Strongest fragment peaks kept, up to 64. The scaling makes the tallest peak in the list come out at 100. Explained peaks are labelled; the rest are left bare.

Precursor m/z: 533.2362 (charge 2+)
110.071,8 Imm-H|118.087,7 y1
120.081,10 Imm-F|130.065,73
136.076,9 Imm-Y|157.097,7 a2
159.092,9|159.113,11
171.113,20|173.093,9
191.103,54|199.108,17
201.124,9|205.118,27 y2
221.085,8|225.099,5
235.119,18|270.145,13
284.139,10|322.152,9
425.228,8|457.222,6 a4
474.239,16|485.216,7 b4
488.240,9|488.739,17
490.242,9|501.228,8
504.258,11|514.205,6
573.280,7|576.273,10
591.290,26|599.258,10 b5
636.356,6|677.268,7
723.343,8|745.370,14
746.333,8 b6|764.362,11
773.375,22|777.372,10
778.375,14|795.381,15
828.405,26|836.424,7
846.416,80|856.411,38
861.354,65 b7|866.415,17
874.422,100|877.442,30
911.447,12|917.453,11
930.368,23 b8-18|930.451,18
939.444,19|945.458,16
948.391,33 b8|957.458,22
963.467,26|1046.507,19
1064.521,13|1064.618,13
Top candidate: SPYHNFDSV (98%)
Error: +1.4 ppm
Matched intensity: 18%
Bonds covered: 5 of 8
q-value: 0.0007
Protein: Protein NEDD1 (NEDD1, Q8NHV4)
Location: 196-204
Species: Homo sapiens

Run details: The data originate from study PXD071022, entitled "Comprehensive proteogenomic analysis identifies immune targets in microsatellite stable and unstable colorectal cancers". Sample organism: Homo sapiens. The workflow contained no protease digestion step. The mass spectrometer was Orbitrap Ascend.